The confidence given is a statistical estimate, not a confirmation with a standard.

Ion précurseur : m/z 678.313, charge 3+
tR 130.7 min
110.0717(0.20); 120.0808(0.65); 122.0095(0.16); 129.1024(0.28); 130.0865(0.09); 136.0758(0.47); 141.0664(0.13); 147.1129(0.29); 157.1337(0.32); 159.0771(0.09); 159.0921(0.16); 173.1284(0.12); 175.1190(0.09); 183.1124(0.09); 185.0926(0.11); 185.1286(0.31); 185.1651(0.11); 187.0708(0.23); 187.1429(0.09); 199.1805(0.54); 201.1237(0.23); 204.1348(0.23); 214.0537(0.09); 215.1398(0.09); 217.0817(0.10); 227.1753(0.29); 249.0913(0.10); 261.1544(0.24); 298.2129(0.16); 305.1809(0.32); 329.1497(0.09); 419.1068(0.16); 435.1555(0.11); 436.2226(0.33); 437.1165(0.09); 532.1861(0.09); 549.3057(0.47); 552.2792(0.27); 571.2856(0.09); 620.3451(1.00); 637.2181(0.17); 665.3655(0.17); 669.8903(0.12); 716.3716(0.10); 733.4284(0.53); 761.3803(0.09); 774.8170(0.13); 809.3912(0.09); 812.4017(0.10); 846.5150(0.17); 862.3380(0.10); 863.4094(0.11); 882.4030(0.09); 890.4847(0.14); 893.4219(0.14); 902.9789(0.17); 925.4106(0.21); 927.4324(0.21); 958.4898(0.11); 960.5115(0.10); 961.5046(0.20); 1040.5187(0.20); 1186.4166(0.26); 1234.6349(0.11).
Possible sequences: {"SGTTWMSEILDM(+15.99)IYQGGK": 0.90}
Molecular formula: C88H137N21O30S2; Share of listed intensity explained: 22%; Backbone bonds with an ion: 8 of 17; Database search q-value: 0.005; Source protein: Sulfotransferase 1A1 (Sult1a1, P17988)
Assignments:
- 136.0758: Imm-Y
- 147.1129: y1
- 129.1024: y1-H2O
- 552.2792: y5
- 261.1544: y3
- 204.1348: y2
- 927.4324: y8
- 1040.5187: y9
- 665.3655: y6
- 159.0921: Imm-W
- 812.4017: y7
- 862.3380: b8-H2O
- 329.1497: b4-H2O
- 130.0865: y1-NH3
Likely co-fragmented peptide: ADC(+45.99)TITM(+15.99)ADSDLLALMTGK [z=3] - b2 187.0708, y3 305.1809, y4 436.2226, b4 437.1165, y5 549.3057, y6 620.3451, y7 733.4284, y8 846.5150, b11 1186.4166, y12 1234.6349

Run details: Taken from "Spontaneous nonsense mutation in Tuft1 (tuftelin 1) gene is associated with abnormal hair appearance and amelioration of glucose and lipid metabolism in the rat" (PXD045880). The material is from Rattus norvegicus. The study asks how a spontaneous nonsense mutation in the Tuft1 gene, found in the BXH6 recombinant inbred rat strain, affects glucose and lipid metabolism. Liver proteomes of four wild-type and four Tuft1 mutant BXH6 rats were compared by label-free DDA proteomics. The sample: strain: BXH6 recombinant inbred; material: liver; genotype: wild type. The digest was prepared with trypsin. Precursors were fragmented using HCD; instrument: Orbitrap Exploris 480.